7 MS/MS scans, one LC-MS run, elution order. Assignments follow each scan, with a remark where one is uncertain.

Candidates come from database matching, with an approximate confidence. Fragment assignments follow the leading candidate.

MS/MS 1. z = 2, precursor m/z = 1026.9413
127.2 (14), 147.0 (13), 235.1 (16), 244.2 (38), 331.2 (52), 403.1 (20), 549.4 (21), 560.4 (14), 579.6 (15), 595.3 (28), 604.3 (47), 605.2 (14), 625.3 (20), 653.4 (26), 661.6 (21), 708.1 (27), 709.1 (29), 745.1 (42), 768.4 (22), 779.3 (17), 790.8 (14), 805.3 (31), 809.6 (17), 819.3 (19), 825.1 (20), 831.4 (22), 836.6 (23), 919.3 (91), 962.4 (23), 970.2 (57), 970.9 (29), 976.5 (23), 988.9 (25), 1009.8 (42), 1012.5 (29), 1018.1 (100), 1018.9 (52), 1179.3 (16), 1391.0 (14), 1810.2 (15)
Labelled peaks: 147.0 -> y1, 244.2 -> y2, 331.2 -> y3, 604.3 -> y6, 919.3 -> y18^2, 976.5 -> y19^2, 403.1 -> b3, 549.4 -> a5, 1018.1 -> p-H2O^2, 605.2 -> y6 isotope
Hits:
  TDWSSGDASRPSSDSADSPK (confidence 0.90)

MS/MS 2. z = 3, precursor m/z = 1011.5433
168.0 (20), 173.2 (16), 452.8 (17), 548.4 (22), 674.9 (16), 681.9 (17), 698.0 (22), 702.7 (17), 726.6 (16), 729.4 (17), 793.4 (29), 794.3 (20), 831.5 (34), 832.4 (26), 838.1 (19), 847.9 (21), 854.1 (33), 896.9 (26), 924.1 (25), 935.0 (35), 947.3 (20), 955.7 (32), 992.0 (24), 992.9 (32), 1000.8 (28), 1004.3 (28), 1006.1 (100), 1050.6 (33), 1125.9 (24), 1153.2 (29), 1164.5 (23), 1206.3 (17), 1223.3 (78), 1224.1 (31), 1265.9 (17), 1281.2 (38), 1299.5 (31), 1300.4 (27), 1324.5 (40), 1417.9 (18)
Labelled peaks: 729.4 -> y7, 1050.6 -> y10, 793.4 -> y15^2, 1223.3 -> y23^2, 854.1 -> y24^3, 674.9 -> b13^2, 992.0 -> b19^2, 173.2 -> a2
Hits:
  VTSVSNPTIKPHSVPSHTLPSHPLTPSSK (confidence 0.60)
  another sequence or form (confidence 0.40)

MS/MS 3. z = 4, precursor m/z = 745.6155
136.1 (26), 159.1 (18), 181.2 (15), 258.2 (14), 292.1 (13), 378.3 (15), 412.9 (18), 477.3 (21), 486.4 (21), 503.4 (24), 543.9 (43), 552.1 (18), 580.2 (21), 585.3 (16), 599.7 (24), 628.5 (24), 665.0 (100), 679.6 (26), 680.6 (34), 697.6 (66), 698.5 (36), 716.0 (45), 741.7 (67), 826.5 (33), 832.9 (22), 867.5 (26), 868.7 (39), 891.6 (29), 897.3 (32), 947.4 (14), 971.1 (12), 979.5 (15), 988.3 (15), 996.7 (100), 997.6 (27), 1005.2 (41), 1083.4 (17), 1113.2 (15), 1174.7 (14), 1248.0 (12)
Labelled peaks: 503.4 -> y8^2, 697.6 -> y12^2, 897.3 -> y16^2, 947.4 -> y17^2, 1005.2 -> y18^2, 1113.2 -> y20^2, 378.3 -> b6^2, 486.4 -> b8^2, 543.9 -> b9^2, 867.5 -> b15^2, 988.3 -> b18^2, 868.7 -> y15^2 or y7
Hits:
  VRHFSQSEDTGNEVFGALHEEQPLPR (confidence 0.90)

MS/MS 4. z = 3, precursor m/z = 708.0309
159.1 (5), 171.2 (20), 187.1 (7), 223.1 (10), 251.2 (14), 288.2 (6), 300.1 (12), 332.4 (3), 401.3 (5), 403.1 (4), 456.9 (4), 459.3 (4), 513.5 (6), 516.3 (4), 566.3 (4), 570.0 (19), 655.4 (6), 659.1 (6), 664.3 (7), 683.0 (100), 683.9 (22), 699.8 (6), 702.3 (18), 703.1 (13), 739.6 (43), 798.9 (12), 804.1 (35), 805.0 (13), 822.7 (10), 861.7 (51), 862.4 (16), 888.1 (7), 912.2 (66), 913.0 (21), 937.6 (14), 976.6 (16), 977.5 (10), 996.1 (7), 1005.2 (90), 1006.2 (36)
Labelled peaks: 655.4 -> y7, 570.0 -> y11^2, 683.0 -> y13^2, 739.6 -> y14^2, 804.1 -> y15^2, 861.7 -> y16^2, 912.2 -> y17^2, 976.6 -> y18^2, 1005.2 -> y19^2, 171.2 -> b2, 300.1 -> b3, 401.3 -> b4, 516.3 -> b5, 566.3 -> y6-H2O, 996.1 -> y19-H2O^2, 702.3 -> p-H2O^3
Hits:
  IGETDELPEIRVDAASPGPR (confidence 0.99)

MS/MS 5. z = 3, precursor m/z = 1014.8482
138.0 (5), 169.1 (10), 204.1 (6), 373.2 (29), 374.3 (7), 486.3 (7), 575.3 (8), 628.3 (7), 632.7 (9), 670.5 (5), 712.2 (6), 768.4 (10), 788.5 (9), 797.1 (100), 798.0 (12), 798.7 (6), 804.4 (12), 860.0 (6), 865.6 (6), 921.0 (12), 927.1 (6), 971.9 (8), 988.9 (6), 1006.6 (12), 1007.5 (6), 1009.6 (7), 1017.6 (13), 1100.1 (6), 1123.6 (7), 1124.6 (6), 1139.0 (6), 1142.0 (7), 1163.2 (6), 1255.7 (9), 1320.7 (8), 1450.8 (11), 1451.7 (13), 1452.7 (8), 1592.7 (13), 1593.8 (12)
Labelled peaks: 373.2 -> y3, 486.3 -> y4, 628.3 -> y6, 1592.7 -> y16, 797.1 -> y16^2, 1017.6 -> y21^2, 768.4 -> b8, 865.6 -> b9, 1009.6 -> b11, 1450.8 -> b16, 860.0 -> b19^2, 169.1 -> b3-H2O^2, 374.3 -> y3 isotope, 1593.8 -> y16 isotope
Hits:
  KLISPASAPGSMGGPVPGNNSSSSFSAAIPTR (confidence 0.90)

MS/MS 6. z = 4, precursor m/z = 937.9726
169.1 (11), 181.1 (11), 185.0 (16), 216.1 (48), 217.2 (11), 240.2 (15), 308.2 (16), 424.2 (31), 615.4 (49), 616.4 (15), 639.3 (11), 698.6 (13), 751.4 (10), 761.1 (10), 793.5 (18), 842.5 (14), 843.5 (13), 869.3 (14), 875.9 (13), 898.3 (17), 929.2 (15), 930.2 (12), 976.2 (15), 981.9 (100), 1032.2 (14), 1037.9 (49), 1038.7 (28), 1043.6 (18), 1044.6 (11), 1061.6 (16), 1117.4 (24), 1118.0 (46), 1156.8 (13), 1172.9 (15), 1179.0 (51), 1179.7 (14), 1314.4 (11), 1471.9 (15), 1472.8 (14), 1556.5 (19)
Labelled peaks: 615.4 -> y5, 308.2 -> y5^2, 842.5 -> y7, 1043.6 -> y9, 1156.8 -> y10, 1471.9 -> y26^2, 981.9 -> y26^3, 1037.9 -> y28^3, 1061.6 -> y29^3, 1117.4 -> y31^3, 1179.0 -> y33^3, 216.1 -> b2, 639.3 -> b7, 929.2 -> b19^2, 616.4 -> y5 isotope, 1044.6 -> y9 isotope
Hits:
  SQPSPAAPAPPTSTQDSVHLHNSWVLNSNIPLETR (confidence 0.90)

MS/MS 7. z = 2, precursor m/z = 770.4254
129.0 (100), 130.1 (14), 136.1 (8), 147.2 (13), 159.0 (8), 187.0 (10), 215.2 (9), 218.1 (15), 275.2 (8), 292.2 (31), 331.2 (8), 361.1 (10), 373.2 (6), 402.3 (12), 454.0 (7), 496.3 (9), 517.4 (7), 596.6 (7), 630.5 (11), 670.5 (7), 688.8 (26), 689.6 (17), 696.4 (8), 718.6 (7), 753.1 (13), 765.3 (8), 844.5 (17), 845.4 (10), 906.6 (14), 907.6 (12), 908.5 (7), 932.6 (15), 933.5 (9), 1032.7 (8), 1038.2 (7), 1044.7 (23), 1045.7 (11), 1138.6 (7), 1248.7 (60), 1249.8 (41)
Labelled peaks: 147.2 -> y1, 218.1 -> y2, 402.3 -> y4, 517.4 -> y5, 630.5 -> y6, 844.5 -> y8, 1044.7 -> y10, 1248.7 -> y12, 292.2 -> b2, 496.3 -> b4, 696.4 -> b6, 1138.6 -> b10, 129.0 -> y1-H2O, 275.2 -> b2-NH3, 331.2 -> y3 or b3-H2O, 845.4 -> y8 isotope, 1045.7 -> y10 isotope, 1249.8 -> y12 isotope
Hits:
  YKGFSIDVLDALAK (confidence 0.99)

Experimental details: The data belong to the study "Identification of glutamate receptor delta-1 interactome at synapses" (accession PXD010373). The sample analysed here came from Mus musculus. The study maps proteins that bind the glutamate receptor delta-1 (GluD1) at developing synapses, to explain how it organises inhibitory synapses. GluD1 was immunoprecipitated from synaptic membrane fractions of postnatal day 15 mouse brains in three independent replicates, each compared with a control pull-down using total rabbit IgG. Proteins were subjected to digestion with trypsin. For these measurements the instrument was Orbitrap Fusion Lumos and fragmentation was done by HCD. Fragments were measured at unit resolution, so match them within 0.5 m/z.